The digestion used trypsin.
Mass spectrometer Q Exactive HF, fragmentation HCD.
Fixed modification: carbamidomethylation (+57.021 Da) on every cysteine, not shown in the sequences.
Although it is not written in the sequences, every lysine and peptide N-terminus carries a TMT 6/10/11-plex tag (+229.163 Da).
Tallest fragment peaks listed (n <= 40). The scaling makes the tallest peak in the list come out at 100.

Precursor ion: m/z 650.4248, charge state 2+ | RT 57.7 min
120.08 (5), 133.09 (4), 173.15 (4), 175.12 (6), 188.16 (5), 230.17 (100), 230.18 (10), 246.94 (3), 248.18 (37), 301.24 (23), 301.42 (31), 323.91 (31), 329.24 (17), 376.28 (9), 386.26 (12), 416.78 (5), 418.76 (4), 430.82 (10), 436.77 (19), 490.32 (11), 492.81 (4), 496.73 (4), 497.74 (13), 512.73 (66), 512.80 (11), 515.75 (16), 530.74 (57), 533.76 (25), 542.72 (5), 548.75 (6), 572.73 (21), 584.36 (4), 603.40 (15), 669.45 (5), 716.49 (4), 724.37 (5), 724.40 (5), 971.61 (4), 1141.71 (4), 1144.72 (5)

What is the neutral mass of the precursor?
Take the m/z, subtract 1.00728, multiply what remains by 2, and you get 1298.835 Da.

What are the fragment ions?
[(376.28, "y1"), (490.32, "y2"), (603.40, "y3"), (716.49, "y4"), (971.61, "y7"), (329.24, "b1"), (386.26, "b2"), (584.36, "b4"), (301.24, "a1"), (230.17, "whole tag")]

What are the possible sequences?
VGPTILNK 0.99

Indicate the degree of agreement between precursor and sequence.
The m/z calculates to 650.4237, so the error is +1.8 ppm.

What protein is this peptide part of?
Folliculin (Flcn, Q8QZS3), residues 478 to 485.